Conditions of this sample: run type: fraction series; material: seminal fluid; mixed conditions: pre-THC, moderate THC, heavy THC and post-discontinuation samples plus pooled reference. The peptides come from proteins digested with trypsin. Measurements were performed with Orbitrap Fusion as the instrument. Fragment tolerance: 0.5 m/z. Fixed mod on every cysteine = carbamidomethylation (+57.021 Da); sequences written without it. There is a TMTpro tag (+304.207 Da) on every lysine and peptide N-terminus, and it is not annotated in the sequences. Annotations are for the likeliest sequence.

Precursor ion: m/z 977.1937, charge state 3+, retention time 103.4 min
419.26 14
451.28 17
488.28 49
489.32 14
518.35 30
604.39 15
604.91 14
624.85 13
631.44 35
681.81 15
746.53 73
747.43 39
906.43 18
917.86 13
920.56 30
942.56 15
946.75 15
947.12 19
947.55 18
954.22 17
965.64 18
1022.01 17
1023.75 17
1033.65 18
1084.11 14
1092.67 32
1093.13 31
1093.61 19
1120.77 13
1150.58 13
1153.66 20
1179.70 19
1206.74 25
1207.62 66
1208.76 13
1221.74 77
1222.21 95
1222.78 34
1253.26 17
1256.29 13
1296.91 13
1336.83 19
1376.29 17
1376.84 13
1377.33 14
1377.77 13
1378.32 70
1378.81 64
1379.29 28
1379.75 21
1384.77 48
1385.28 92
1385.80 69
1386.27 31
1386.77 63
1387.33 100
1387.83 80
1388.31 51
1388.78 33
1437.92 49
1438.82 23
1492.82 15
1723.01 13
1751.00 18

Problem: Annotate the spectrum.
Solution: 419.26 b1, 488.28 y4, 489.32 y4 iso1, 518.35 b2, 604.39 y8(2+), 631.44 b3, 746.53 b4, 747.43 b4 iso1, 906.43 b5, 920.56 y5, 1033.65 y6, 1092.67 y16(2+), 1120.77 y7, 1150.58 y17(2+), 1179.70 b7, 1206.74 y18(2+), 1207.62 y8, 1208.76 y8 iso1, 1221.74 b16(2+), 1256.29 y19(2+), 1336.83 y9, 1378.32 b19(2+), 1437.92 y10, 1438.82 y10 iso1, 1492.82 b10, 1723.01 b12, 1751.00 y13

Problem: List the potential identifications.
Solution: NVLDCCISLLTESSLKPTDR - very strong

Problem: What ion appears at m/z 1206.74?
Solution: The identity of the m/z 1206.74 peak is y18(2+): the last 18 residues (LDCCISLLTESSLKPTDR), charge 2+.

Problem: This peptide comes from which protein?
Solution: Protein-glutamine gamma-glutamyltransferase 4 (TGM4, A0A5F8AHV0), residues 187 to 206; it is shared, with other genes numbering 1.

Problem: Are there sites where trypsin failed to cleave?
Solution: The peptide contains none.

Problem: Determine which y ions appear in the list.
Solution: y4, y5, y6, y7, y8, y9, y10, y13, y16, y17, y18 and y19.